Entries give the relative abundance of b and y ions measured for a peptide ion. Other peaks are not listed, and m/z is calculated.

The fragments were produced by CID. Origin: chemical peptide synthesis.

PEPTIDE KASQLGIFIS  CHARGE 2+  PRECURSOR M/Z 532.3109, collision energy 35
200.139 0.01 (b2), 219.134 0.11 (y2), 287.171 0.02 (b3), 293.171 0.01 (b6^2), 349.713 0.01 (b7^2)
366.202 0.23 (y3), 415.230 0.06 (b4), 423.248 0.19 (b8^2), 479.286 0.07 (y4), 479.790 1.00 (b9^2)
536.308 0.01 (y5), 585.336 0.03 (b6), 649.392 0.05 (y6), 698.420 0.57 (b7), 777.451 0.01 (y7)
845.488 0.54 (b8), 864.483 0.01 (y8), 935.520 0.01 (y9), 958.572 0.09 (b9)

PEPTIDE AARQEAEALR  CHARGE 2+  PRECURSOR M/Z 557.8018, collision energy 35
175.119 0.34 (y1), 278.646 0.01 (b5^2), 280.164 0.01 (y5^2), 288.203 0.06 (y2), 299.183 0.30 (b3)
314.164 0.02 (b6^2), 359.240 0.90 (y3), 378.685 0.03 (b7^2), 408.714 0.01 (y7^2), 414.204 0.07 (b8^2)
427.241 0.15 (b4), 486.765 0.21 (y8^2), 488.283 0.12 (y4), 522.283 0.13 (y9^2), 559.320 0.01 (y5)
627.321 0.27 (b6), 688.362 0.29 (y6), 756.363 1.00 (b7), 816.421 0.56 (y7), 827.401 0.50 (b8)
940.485 0.69 (b9)

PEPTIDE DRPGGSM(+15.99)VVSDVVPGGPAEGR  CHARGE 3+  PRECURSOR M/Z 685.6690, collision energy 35
213.608 0.01 (b4^2), 232.140 0.01 (y2), 242.119 0.01 (b5^2), 265.140 0.01 (y5^2), 272.135 0.01 (b2)
322.162 0.01 (y7^2), 359.153 0.01 (b7^2), 361.183 0.01 (y3), 369.188 0.01 (b3), 370.688 0.36 (y8^2)
408.687 0.01 (b8^2), 420.222 0.05 (y9^2), 426.210 0.01 (b4), 432.220 0.01 (y4), 458.221 0.02 (b9^2)
469.756 0.01 (y10^2), 483.231 0.01 (b5), 501.737 0.01 (b10^2), 527.270 0.01 (y11^2), 529.273 0.04 (y5)
559.251 0.03 (b11^2), 570.263 0.01 (b6), 570.786 0.01 (y12^2), 586.294 0.08 (y6), 608.785 0.40 (b12^2)
620.320 0.01 (y13^2), 643.316 0.08 (y7), 658.319 1.00 (b13^2), 706.846 0.03 (b14^2), 717.298 0.01 (b7)
735.356 0.04 (b15^2), 740.369 0.89 (y8), 743.372 0.01 (y15^2), 763.867 0.05 (b16^2), 812.393 0.01 (b17^2)
815.399 0.01 (y17^2), 816.367 0.01 (b8), 839.437 0.10 (y9), 847.912 0.01 (b18^2), 892.436 0.03 (y19^2)
912.433 0.03 (b19^2), 915.435 0.01 (b9), 938.505 0.02 (y10), 970.486 0.01 (y20^2), 1002.467 0.01 (b10)
1053.532 0.01 (y11), 1117.494 0.01 (b11), 1140.564 0.01 (y12), 1216.563 0.04 (b12), 1239.633 0.01 (y13)
1315.631 0.13 (b13), 1412.684 0.01 (b14), 1469.705 0.01 (b15), 1526.727 0.01 (b16)

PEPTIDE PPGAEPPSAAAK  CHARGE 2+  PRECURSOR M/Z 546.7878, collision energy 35
195.113 0.01 (b2), 218.150 0.05 (y2), 252.134 0.01 (b3), 272.658 0.01 (y6^2), 289.187 0.03 (y3)
321.184 0.02 (y7^2), 323.171 0.06 (b4), 360.224 0.02 (y4), 385.706 0.01 (y8^2), 421.224 0.01 (y9^2)
447.256 0.01 (y5), 449.735 0.01 (y10^2), 452.214 0.28 (b5), 498.261 1.00 (y11^2), 544.309 0.01 (y6)
549.267 0.01 (b6), 641.362 0.66 (y7), 646.320 0.01 (b7), 733.352 0.03 (b8), 770.404 0.06 (y8)
804.389 0.11 (b9), 841.441 0.05 (y9), 875.426 0.16 (b10), 898.463 0.14 (y10), 946.463 0.19 (b11)
995.516 0.10 (y11)

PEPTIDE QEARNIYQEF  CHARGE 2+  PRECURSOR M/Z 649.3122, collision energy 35
258.108 0.06 (b2), 295.129 0.03 (y2), 300.148 0.03 (b5^2), 329.146 0.08 (b3), 423.187 0.14 (y3)
438.222 0.02 (b7^2), 485.243 0.15 (y7^2), 485.247 0.15 (b4), 502.251 0.23 (b8^2), 566.773 1.00 (b9^2)
585.283 0.14 (y9^2), 586.251 0.10 (y4), 699.335 0.01 (y5), 712.374 0.14 (b6), 813.378 0.04 (y6)
875.437 0.06 (b7), 969.479 0.10 (y7), 1003.496 0.09 (b8), 1040.516 0.01 (y8), 1132.538 0.03 (b9)
1169.559 0.01 (y9)

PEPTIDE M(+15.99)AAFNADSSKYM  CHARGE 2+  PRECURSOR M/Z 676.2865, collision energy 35
219.080 0.19 (b2), 290.117 0.18 (b3), 313.122 0.39 (y2), 401.176 0.01 (y7^2), 437.185 0.10 (b4)
441.217 0.13 (y3), 458.197 0.03 (y8^2), 520.229 0.16 (b10^2), 528.249 0.24 (y4), 551.228 0.11 (b5)
567.250 0.03 (y10^2), 601.761 1.00 (b11^2), 615.281 0.25 (y5), 622.265 0.15 (b6), 730.308 0.20 (y6)
737.292 0.18 (b7), 801.345 0.24 (y7), 824.324 0.10 (b8), 911.356 0.15 (b9), 915.388 0.35 (y8)
1039.451 0.83 (b10), 1062.456 0.50 (y9), 1133.493 0.30 (y10), 1202.515 0.15 (b11), 1204.530 0.03 (y11)